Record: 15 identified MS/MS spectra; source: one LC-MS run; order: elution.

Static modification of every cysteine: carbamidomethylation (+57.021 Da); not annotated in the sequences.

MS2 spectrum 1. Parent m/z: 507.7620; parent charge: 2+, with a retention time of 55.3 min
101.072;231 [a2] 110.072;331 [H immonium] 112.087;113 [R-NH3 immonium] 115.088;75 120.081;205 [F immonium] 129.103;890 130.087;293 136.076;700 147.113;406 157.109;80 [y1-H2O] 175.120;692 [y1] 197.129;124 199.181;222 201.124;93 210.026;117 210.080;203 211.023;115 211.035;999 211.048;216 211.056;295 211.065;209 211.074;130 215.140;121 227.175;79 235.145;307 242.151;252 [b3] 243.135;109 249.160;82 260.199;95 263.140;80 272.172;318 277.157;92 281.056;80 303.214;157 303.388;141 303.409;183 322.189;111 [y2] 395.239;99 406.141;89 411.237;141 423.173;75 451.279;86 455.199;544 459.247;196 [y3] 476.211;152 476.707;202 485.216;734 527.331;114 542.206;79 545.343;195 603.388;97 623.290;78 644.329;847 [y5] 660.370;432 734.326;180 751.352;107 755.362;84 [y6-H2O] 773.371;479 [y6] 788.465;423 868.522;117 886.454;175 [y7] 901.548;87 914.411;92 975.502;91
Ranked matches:
* GALEGQHFR: confident, 99%
Matched intensity: 25%
Backbone bonds with an ion: 6 of 8
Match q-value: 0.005
Observed mass: 1013.509 Da

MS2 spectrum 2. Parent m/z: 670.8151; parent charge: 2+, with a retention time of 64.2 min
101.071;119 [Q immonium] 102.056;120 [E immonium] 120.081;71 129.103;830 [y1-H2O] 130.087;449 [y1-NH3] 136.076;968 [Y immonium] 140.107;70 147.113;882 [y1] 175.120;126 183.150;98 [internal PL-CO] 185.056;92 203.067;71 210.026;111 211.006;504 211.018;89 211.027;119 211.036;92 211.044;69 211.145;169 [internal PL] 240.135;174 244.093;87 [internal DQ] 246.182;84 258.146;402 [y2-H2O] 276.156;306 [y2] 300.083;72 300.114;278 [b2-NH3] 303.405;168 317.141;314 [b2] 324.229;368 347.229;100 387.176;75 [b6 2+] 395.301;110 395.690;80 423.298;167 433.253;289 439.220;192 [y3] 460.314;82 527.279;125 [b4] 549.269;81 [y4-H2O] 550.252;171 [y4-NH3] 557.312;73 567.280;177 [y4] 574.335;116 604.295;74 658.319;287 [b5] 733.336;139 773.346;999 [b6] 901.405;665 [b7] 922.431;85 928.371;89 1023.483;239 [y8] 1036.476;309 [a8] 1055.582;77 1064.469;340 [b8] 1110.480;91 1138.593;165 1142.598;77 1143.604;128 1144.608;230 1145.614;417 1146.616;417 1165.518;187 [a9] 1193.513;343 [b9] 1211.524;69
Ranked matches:
* CRPLMDQYEK as its M+1 isotope: confident, 99%
Matched intensity: 63%
Backbone bonds with an ion: 7 of 9
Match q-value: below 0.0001
Observed mass: 1339.616 Da (M+1 peak)

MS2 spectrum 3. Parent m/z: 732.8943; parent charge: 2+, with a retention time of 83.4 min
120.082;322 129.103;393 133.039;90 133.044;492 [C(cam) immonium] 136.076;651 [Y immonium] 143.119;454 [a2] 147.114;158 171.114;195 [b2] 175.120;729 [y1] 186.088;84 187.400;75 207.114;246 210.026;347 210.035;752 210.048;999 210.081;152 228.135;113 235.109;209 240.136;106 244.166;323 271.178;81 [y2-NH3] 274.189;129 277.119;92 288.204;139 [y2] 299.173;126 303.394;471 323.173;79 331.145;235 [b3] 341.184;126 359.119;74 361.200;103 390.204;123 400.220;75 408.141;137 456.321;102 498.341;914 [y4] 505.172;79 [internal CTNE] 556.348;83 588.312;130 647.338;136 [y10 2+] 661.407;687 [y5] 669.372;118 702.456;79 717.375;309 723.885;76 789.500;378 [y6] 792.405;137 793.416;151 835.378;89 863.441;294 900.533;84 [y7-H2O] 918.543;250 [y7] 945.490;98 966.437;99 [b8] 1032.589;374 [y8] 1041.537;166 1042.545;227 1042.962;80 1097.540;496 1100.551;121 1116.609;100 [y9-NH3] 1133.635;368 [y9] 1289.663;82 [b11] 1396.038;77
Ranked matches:
* GLCTNEKYPILR as its M+1 isotope: confident, 99%
Matched intensity: 43%
Backbone bonds with an ion: 9 of 11
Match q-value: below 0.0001
Protein: Imaginal disk growth factor 6 (Idgf6, Q23997)
Observed mass: 1463.774 Da (M+1 peak)

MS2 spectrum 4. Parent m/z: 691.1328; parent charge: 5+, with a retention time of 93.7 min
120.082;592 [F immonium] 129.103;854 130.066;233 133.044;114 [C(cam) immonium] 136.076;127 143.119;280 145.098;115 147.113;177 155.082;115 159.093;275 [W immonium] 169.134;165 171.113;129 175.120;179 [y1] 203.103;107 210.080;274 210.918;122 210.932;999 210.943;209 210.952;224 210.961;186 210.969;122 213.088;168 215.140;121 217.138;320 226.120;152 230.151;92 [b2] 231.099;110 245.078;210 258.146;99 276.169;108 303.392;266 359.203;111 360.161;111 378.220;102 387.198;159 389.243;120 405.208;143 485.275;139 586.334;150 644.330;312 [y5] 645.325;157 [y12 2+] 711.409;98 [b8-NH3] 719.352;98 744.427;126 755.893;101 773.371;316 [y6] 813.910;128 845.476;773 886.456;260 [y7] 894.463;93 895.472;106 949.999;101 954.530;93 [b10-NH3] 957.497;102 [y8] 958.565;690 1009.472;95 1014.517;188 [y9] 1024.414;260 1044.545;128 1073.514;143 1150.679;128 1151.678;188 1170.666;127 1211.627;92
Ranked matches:
* TKGAVTAVKDQGHCGSCWAFSSTGALEGQHFR as its M+1 isotope: probable, 90%
Matched intensity: 21%
Backbone bonds with an ion: 8 of 31
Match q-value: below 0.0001
Observed mass: 3450.628 Da (M+1 peak)

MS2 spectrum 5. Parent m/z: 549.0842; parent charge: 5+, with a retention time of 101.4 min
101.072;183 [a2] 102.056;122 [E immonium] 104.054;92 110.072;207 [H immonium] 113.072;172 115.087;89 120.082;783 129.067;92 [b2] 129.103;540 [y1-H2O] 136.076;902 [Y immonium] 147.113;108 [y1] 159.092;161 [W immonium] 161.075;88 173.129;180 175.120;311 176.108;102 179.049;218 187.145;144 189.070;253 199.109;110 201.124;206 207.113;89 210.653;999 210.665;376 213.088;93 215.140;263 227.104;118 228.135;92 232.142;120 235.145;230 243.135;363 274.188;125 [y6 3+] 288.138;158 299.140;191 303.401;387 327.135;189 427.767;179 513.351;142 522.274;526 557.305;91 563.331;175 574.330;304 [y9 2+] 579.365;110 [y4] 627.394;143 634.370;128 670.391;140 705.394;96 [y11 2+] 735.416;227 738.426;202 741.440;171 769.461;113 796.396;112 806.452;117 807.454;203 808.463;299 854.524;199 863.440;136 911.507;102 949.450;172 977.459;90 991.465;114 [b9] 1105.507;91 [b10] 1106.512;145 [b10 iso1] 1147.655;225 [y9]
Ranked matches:
* GAWEHPEIANPEYVPDDKLYLRK as its M+1 isotope: probable, 90%
Matched intensity: 26%
Backbone bonds with an ion: 8 of 22
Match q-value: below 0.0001
Protein: Calreticulin (Calr, P29413)
Observed mass: 2740.385 Da (M+1 peak)

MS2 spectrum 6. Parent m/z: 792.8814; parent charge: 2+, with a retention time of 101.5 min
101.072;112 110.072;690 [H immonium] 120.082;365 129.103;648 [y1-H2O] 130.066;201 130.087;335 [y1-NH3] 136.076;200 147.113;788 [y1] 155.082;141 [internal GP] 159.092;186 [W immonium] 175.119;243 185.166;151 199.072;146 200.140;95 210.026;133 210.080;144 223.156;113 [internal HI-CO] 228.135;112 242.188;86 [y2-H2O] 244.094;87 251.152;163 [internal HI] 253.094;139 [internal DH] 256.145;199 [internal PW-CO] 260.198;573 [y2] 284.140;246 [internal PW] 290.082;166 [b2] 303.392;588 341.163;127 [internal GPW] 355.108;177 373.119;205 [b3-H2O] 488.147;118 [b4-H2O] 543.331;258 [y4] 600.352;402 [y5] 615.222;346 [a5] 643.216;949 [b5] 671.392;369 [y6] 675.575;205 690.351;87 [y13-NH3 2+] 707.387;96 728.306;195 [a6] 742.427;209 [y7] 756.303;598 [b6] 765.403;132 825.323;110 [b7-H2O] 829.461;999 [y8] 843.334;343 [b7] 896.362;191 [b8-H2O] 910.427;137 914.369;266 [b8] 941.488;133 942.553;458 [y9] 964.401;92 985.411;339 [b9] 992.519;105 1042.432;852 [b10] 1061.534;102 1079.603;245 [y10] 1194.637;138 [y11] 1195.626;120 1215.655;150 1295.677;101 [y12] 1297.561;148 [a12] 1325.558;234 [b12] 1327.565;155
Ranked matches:
* [+27.9949]-CTTDHISAAGPWLK: probable, 85%
Matched intensity: 75%
Backbone bonds with an ion: 11 of 13
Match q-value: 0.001
Observed mass: 1583.748 Da

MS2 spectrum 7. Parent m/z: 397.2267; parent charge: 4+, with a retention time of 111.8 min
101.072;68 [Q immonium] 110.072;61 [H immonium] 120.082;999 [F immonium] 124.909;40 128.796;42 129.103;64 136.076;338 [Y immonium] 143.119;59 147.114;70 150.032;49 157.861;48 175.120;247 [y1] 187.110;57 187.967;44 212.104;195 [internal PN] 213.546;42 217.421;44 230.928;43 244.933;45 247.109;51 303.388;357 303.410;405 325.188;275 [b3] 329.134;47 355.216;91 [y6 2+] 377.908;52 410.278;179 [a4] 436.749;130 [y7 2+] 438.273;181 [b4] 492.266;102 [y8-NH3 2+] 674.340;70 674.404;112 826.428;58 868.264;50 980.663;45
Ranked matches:
* LPNIFQYAGHIRR as its M+1 isotope: probable, 85%
Matched intensity: 60%
Backbone bonds with an ion: 5 of 12
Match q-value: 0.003
Protein: LD43650p (Mtch, Q9V3Y4)
Observed mass: 1584.878 Da (M+1 peak)

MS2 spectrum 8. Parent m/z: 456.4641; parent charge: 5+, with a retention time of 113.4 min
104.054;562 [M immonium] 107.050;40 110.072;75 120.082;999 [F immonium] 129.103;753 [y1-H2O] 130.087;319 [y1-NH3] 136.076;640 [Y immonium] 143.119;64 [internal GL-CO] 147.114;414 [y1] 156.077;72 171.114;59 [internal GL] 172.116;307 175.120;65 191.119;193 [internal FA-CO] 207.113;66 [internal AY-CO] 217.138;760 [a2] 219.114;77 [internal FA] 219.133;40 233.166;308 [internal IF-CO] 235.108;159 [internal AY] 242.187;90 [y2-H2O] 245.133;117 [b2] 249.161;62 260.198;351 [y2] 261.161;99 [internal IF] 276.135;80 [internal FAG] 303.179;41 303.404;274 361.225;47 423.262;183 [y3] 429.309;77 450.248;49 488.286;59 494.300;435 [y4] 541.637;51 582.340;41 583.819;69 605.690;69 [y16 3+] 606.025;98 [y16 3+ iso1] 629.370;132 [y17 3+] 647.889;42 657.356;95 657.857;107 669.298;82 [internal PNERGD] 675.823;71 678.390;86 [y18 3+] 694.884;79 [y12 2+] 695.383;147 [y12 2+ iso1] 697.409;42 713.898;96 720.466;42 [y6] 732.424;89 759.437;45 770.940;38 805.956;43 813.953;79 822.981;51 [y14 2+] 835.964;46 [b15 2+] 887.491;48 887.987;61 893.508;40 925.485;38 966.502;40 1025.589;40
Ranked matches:
* MIFAGLKKPNERGDLIAYLK as its M+1 isotope: confident, 99%
Matched intensity: 76%
Backbone bonds with an ion: 11 of 19
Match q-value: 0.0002
Protein: Cytochrome c-2 (Cyt-c-p, P84029)
Observed mass: 2277.284 Da (M+1 peak)

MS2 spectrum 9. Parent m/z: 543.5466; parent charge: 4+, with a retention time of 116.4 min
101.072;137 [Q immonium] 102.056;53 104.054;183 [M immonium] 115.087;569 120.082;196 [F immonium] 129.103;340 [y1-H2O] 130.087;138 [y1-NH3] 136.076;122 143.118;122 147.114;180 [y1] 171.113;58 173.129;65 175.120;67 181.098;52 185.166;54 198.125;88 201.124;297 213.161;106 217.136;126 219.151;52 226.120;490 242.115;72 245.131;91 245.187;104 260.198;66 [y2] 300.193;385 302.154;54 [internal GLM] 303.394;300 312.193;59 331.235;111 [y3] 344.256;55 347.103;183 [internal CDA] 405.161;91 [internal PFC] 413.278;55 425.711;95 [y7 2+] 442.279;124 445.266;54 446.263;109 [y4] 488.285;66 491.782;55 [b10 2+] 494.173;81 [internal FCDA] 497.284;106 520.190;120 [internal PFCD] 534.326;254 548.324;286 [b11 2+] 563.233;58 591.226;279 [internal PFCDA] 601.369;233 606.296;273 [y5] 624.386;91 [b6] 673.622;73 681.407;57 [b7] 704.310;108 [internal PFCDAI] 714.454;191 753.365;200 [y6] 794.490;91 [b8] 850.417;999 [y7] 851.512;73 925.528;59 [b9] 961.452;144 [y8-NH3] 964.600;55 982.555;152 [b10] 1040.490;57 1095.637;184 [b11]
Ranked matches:
* KGPNKVGLMGIPQPFCDAIK as its M+1 isotope: confident, 99%
Matched intensity: 51%
Backbone bonds with an ion: 13 of 19
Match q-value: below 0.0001
Observed mass: 2170.157 Da (M+1 peak)

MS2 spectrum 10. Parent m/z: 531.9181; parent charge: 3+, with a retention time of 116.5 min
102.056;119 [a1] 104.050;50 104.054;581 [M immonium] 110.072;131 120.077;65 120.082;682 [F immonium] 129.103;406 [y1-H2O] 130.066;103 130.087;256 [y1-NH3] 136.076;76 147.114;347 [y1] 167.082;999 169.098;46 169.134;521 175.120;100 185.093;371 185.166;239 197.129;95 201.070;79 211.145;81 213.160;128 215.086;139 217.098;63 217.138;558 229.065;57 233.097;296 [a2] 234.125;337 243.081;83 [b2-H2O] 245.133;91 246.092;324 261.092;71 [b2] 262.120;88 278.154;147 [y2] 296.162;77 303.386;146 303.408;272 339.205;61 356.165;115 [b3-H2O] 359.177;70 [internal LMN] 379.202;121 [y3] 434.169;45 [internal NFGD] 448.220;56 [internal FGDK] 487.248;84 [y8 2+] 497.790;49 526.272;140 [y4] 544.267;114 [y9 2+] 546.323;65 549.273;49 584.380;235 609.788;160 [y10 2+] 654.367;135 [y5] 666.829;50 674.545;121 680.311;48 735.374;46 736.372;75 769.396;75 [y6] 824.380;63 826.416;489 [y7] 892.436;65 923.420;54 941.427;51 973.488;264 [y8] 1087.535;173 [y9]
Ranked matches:
* EMLMNFGDKFTMK as its M+2 isotope: confident, 99%
Matched intensity: 45%
Backbone bonds with an ion: 11 of 12
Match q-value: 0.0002
Observed mass: 1592.732 Da (M+2 peak)

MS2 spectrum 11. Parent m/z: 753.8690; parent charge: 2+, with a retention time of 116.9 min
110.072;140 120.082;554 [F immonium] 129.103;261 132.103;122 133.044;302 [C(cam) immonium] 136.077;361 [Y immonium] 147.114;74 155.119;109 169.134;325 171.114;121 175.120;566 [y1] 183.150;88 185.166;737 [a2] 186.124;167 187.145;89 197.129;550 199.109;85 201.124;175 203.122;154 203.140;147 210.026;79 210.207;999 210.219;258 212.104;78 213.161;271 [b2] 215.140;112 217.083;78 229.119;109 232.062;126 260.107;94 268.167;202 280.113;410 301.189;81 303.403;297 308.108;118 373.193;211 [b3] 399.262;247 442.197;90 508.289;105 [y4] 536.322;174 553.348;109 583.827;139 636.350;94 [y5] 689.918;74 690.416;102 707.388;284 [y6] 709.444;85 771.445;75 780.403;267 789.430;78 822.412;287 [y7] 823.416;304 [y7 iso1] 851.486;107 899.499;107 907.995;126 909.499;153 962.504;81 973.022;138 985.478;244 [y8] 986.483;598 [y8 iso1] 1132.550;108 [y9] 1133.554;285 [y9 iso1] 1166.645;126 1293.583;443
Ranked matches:
* LVCFYDAQSFVR as its M+2 isotope: confident, 99%
Matched intensity: 39%
Backbone bonds with an ion: 8 of 11
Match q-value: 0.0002
Observed mass: 1505.723 Da (M+2 peak)

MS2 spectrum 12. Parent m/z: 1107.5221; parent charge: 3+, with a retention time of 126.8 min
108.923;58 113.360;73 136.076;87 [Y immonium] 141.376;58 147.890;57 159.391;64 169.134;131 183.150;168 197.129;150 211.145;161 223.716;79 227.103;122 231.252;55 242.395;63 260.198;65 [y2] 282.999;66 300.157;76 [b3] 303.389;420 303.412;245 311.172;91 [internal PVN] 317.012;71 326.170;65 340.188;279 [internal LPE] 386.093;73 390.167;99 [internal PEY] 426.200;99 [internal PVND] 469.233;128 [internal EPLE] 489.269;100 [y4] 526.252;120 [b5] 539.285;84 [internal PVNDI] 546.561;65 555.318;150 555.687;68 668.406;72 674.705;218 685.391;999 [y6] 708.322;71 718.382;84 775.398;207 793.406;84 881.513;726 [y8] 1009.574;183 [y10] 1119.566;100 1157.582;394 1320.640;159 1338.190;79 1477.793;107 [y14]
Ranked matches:
* DALPEYSTFDENMEAEPLEEGAPVPVNDIK as its M+1 isotope: probable, 85%
Matched intensity: 45%
Backbone bonds with an ion: 8 of 29
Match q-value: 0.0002
Protein: Large ribosomal subunit protein bL19m (mRpL19, Q9VHN6)
Observed mass: 3319.544 Da (M+1 peak)

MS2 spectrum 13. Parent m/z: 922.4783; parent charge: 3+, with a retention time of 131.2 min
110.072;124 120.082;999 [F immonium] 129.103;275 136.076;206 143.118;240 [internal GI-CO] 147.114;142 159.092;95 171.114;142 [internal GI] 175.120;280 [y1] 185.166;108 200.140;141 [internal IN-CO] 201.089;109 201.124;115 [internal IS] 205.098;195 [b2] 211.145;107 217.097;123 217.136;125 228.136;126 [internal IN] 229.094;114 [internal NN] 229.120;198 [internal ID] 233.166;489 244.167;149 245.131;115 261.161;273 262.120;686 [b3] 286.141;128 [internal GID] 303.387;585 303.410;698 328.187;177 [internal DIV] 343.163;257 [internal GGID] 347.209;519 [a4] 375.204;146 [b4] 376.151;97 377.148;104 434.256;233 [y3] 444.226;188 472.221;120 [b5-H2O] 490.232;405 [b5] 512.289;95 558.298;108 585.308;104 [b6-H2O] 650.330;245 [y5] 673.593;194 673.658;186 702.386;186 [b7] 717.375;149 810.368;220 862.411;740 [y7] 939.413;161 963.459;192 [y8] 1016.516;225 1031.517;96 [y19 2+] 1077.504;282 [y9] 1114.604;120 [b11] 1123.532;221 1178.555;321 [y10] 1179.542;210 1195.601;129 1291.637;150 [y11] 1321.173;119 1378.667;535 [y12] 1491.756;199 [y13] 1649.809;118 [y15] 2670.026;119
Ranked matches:
* FGGIDIVINNASAISLTNTPDTDMKR as its M+2 isotope: confident, 98%
Matched intensity: 58%
Backbone bonds with an ion: 16 of 25
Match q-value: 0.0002
Protein: Hydroxysteroid dehydrogenase-like protein 2 (Hsdl2, Q9VB10)
Observed mass: 2764.413 Da (M+2 peak)

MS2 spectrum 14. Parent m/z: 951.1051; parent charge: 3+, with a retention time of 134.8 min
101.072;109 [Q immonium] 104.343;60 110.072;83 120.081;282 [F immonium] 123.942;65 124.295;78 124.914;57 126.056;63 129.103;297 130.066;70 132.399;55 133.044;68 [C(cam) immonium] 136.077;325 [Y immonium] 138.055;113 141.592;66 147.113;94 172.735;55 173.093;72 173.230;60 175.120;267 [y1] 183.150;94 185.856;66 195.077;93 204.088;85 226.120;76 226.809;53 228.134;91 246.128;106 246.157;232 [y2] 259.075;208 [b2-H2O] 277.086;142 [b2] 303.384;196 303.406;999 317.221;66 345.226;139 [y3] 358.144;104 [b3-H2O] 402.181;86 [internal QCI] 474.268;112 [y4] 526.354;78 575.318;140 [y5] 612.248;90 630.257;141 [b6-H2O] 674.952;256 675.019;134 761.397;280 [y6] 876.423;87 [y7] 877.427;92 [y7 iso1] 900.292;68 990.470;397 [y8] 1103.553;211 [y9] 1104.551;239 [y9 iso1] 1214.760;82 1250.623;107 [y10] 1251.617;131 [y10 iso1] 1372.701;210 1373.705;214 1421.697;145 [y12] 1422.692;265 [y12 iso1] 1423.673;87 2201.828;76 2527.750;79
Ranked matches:
* EM[+15.9949]VGNTYSQCIQGNFLNDWTEVAR as its M+3 isotope: probable, 95%
Matched intensity: 48%
Backbone bonds with an ion: 12 of 23
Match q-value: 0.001
Protein: Probable enoyl-CoA hydratase, mitochondrial (Echs1, Q7JR58)
Observed mass: 2850.293 Da (M+3 peak)

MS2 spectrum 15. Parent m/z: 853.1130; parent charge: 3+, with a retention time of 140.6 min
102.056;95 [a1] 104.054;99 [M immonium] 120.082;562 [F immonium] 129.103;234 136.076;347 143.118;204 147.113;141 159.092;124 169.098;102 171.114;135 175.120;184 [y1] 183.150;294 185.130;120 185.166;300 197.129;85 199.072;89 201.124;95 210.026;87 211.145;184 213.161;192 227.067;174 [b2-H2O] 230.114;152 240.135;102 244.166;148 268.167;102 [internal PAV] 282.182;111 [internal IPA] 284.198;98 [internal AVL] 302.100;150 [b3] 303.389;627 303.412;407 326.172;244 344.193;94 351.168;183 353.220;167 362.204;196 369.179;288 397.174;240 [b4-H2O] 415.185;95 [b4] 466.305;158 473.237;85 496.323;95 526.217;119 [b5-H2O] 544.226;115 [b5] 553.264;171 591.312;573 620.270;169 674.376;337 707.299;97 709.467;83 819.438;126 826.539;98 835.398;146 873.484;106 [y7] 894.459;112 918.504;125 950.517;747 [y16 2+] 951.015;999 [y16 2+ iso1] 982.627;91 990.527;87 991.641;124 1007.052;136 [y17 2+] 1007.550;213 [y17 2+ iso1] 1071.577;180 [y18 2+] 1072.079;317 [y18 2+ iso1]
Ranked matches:
* EDGIEIPAVLRPFMDNQELITR as its M+1 isotope: probable, 90%
Matched intensity: 38%
Backbone bonds with an ion: 6 of 21
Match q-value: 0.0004
Protein: serine--tRNA ligase (SerRS-m, Q9VF85)
Observed mass: 2556.317 Da (M+1 peak)

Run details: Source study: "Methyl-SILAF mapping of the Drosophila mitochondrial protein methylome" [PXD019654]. Species: Drosophila melanogaster. Digestion of the proteins employed trypsin. Tandem mass spectra were obtained by HCD.